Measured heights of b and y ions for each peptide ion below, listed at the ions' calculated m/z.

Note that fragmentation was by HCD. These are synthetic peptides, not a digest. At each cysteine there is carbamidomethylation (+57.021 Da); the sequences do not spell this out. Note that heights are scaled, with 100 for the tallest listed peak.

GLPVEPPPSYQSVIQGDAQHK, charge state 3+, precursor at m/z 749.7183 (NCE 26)
147.113 1 y1
171.113 1 b2
268.166 3 b3
284.172 1 y2
367.234 1 b4
448.733 1 y8 2+
483.267 3 y4
496.277 7 b5
598.294 1 y5
655.316 5 y6
687.344 2 y12 2+
779.386 4 y14 2+
783.374 5 y7
827.913 15 y15 2+
876.439 100 y16 2+
896.458 6 y8
940.961 12 y17 2+
990.495 3 y18 2+
1039.021 4 y19 2+
1082.559 3 y10
1557.766 1 y14

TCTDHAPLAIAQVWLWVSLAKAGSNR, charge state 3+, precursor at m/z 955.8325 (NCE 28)
175.119 67 y1
433.215 28 y4
504.252 32 y5
540.761 38 b10 2+
594.828 38 y11 2+
615.219 51 b5
632.347 42 y6
640.309 54 b12 2+
686.256 77 b6
689.843 74 b13 2+
703.385 53 y7
782.882 65 b14 2+
816.469 28 y8
839.424 59 b15 2+
903.501 67 y9
932.464 26 b16 2+
967.430 27 b9
1080.514 32 b10
1090.621 76 y20 2+
1117.575 27 b20 2+
1126.139 33 y21 2+
1151.551 38 b11
1188.648 100 y11
1279.610 33 b12
1301.732 47 y12
1302.706 38 y24 2+
1378.678 61 b13
1487.812 53 y13

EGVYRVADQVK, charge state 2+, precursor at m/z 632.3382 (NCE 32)
147.113 49 y1
187.071 12 b2
246.181 23 y2
286.140 7 b3
374.240 15 y3
445.722 1 b8 2+
489.267 5 y4
489.772 2 y8 2+
509.751 8 b9 2+
539.306 2 y9 2+
559.285 1 b10 2+
560.304 7 y5
567.817 20 y10 2+
605.304 10 b5
659.372 8 y6
704.373 6 b6
775.410 8 b7
815.473 1 y7
890.437 100 b8
978.537 7 y8
1018.495 82 b9
1117.564 31 b10

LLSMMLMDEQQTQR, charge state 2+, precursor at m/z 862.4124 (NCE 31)
175.119 11 y1
227.175 33 b2
303.178 9 y2
314.207 37 b3
404.225 19 y3
445.248 7 b4
532.284 16 y4
574.772 2 y9 2+
576.288 15 b5
660.342 22 y5
689.372 5 b6
789.385 34 y6
904.412 70 y7
935.440 1 b8
1035.452 100 y8
1148.536 75 y9
1279.577 43 y10
1410.617 13 y11
1497.649 32 y12

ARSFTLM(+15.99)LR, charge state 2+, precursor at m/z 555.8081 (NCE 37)
175.119 100 y1
228.146 18 b2
288.203 16 y2
315.178 6 b3
338.692 2 b6 2+
462.246 5 b4
563.294 19 b5
649.370 16 y5
676.378 38 b6
796.439 4 y6
823.413 11 b7
883.471 14 y7
936.497 3 b8

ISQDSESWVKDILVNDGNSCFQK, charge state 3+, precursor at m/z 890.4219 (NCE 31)
147.113 12 y1
201.123 20 b2
275.171 10 y2
422.240 16 y3
444.209 4 b4
582.270 14 y4
638.296 32 b11 2+
669.302 18 y5
783.345 11 y6
819.401 10 y14 2+
840.367 45 y7
868.935 4 y15 2+
955.394 35 y8
1005.491 5 y17 2+
1032.463 6 b9
1069.437 100 y9
1070.012 4 y18 2+
1113.528 3 y19 2+
1168.505 47 y10
1275.585 35 b11
1278.587 13 y22 2+
1281.589 25 y11
1388.669 22 b12
1501.753 6 b13
1509.700 5 y13
1637.795 5 y14

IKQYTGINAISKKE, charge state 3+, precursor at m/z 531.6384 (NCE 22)
148.060 12 y1
242.186 40 b2
246.145 1 y4 2+
276.155 5 y2
302.687 6 y5 2+
338.205 7 y6 2+
346.192 1 b6 2+
370.245 11 b3
395.227 21 y7 2+
402.734 3 b7 2+
404.250 3 y3
451.769 2 y8 2+
459.756 11 b8 2+
480.280 6 y9 2+
491.282 24 y4
495.274 15 b9 2+
530.803 10 y10 2+
533.308 2 b4
551.816 3 b10 2+
604.366 17 y5
612.335 28 y11 2+
634.356 1 b5
675.404 8 y6
676.364 100 y12 2+
691.377 7 b6
723.427 7 b13 2+
740.412 10 y13 2+
789.446 9 y7
804.461 8 b7
918.504 2 b8
959.552 1 y9
989.541 5 b9
1060.600 1 y10

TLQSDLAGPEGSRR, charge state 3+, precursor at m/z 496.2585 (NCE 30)
175.119 4 y1
215.139 16 b2
343.198 2 b3
351.188 1 y6 2+
379.699 9 y7 2+
415.217 9 y8 2+
430.230 2 b4
471.759 19 y9 2+
529.273 10 y10 2+
572.789 49 y11 2+
636.818 100 y12 2+
658.341 1 b6
693.360 5 y13 2+
758.390 1 y7

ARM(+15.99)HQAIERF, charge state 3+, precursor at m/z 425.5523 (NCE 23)
166.086 6 y1
228.146 1 b2
256.624 19 b4 2+
282.661 5 y4 2+
318.179 1 y5 2+
320.653 100 b5 2+
322.187 9 y2
356.171 57 b6 2+
375.181 2 b3
382.208 21 y6 2+
412.713 12 b7 2+
450.738 3 y7 2+
451.230 31 y3
477.235 3 b8 2+
512.240 72 b4
524.256 4 y8 2+
564.314 55 y4
635.351 88 y5
640.298 2 b5
711.336 1 b6
763.410 15 y6

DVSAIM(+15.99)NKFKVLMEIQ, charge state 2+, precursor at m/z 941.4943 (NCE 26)
147.076 58 y1
215.103 16 b2
260.160 48 y2
302.135 11 b3
373.172 26 b4
389.203 10 y3
486.256 20 b5
520.244 19 y4
625.334 8 b11 2+
633.328 14 y5
681.876 12 b12 2+
698.870 6 y11 2+
732.396 7 y6
747.396 17 b13 2+
755.412 10 y12 2+
790.931 7 y13 2+
811.918 58 b14 2+
834.447 24 y14 2+
868.460 100 b15 2+
883.981 8 y15 2+
1007.559 10 y8
1022.498 13 b9
1135.654 5 y9
1150.593 12 b10
1249.661 16 b11
1249.697 16 y10
1362.745 15 b12

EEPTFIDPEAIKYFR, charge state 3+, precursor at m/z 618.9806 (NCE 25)
259.092 33 b2
307.176 1 y4 2+
322.187 1 y2
356.145 1 b3
363.719 1 y5 2+
399.237 4 y6 2+
457.193 1 b4
463.758 1 y7 2+
485.251 5 y3
512.285 86 y8 2+
569.798 67 y9 2+
604.261 2 b5
626.340 88 y10 2+
699.874 71 y11 2+
717.345 1 b6
726.430 2 y5
750.398 35 y12 2+
797.467 2 y6
798.925 100 y13 2+
863.446 1 y14 2+
926.509 1 y7
1023.562 10 y8
1138.589 3 y9
1251.673 1 y10
1398.742 1 y11

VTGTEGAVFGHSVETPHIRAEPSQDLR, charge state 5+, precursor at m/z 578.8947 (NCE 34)
175.119 13 y1
201.123 26 b2
258.145 1 b3
288.203 100 y2
358.190 1 y6 2+
403.230 2 y3
441.237 4 y11 3+
473.588 3 y12 3+
507.271 1 y13 3+
531.289 2 y4
536.281 2 y9 2+
550.285 2 y14 3+
592.823 4 y10 2+
616.294 1 b7
618.321 2 y5
658.005 14 y17 3+
659.338 2 b19 3+
661.352 5 y11 2+
677.012 11 y18 3+
709.879 16 y12 2+
715.362 10 b8
715.373 10 y6
726.031 15 b21 3+
726.035 15 y19 3+
759.057 12 y20 3+
760.402 13 y13 2+
782.737 3 y21 3+
785.381 2 b16 2+
787.393 2 b23 3+
801.744 26 y22 3+
824.924 16 y14 2+
844.758 13 y23 3+
874.458 16 y15 2+
878.440 5 y24 3+
897.448 3 y25 3+
910.452 2 b18 2+
915.453 2 y8
917.974 30 y16 2+
986.503 6 y17 2+
1015.014 12 y18 2+
1088.543 9 b21 2+
1088.548 9 y19 2+

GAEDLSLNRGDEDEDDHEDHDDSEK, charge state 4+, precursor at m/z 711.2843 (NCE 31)
129.066 34 b2
147.113 22 y1
258.108 10 b3
276.155 7 y2
363.187 21 y3
373.135 16 b4
478.214 14 y4
486.219 5 b5
556.218 24 y9 2+
593.241 8 y5
613.731 21 y10 2+
681.586 5 y17 3+
719.601 12 y18 3+
730.300 16 y6
735.766 17 y12 2+
757.295 38 y19 3+
786.306 100 y20 3+
793.280 8 y13 2+
824.001 41 y21 3+
845.327 11 y7
856.327 12 b23 3+
857.801 7 y14 2+
862.343 62 y22 3+
899.341 16 b24 3+
905.357 47 y23 3+
943.825 5 y16 2+
974.370 10 y8